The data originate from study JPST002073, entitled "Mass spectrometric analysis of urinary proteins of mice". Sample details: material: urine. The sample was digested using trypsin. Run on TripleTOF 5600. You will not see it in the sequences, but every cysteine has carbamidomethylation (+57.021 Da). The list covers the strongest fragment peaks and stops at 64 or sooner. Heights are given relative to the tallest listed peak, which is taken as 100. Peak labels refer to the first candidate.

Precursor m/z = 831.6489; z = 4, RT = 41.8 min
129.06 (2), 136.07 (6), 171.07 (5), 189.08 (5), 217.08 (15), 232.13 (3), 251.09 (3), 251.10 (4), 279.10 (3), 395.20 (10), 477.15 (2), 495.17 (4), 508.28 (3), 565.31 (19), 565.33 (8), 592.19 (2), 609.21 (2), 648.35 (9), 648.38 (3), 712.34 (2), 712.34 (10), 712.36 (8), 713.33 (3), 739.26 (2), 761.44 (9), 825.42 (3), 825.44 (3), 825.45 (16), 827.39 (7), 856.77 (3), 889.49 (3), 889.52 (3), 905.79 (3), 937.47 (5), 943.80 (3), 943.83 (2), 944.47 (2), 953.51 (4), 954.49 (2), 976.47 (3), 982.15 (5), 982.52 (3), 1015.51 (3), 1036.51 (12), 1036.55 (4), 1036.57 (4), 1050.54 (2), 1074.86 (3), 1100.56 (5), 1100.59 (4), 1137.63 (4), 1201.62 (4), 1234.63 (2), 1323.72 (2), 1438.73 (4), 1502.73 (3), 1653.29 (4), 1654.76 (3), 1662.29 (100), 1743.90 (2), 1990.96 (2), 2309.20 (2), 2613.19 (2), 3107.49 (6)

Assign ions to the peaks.
- y3, 395.20
- y4, 508.28
- y5, 565.31
- y6, 712.34
- y7, 825.44
- y8, 953.51
- y9, 1100.56
- y10, 1201.62
- y13, 1502.73
- y18(2+), 1050.54
- y22(3+), 856.77
- y23(3+), 905.79
- y24(3+), 943.80
- y25(3+), 982.15
- y26, 3107.49
- y26(3+), 1036.51
- y27(3+), 1074.86
- b4, 495.17
- b5, 609.21
- y6-64, 648.35
- y8-64, 889.49
- b4-18, 477.15
- b5-17, 592.19
- b6-17, 739.26
- parent-17(4+), 827.39
- parent(2+), 1662.29

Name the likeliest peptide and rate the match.
TDYDNFLM[+15.9949]AHLINEKDGETFQLM[+15.9949]GLYGR (prob. 98%)

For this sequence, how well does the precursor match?
Taking 831.6391 as the calculated m/z, the error equals +11.7 ppm.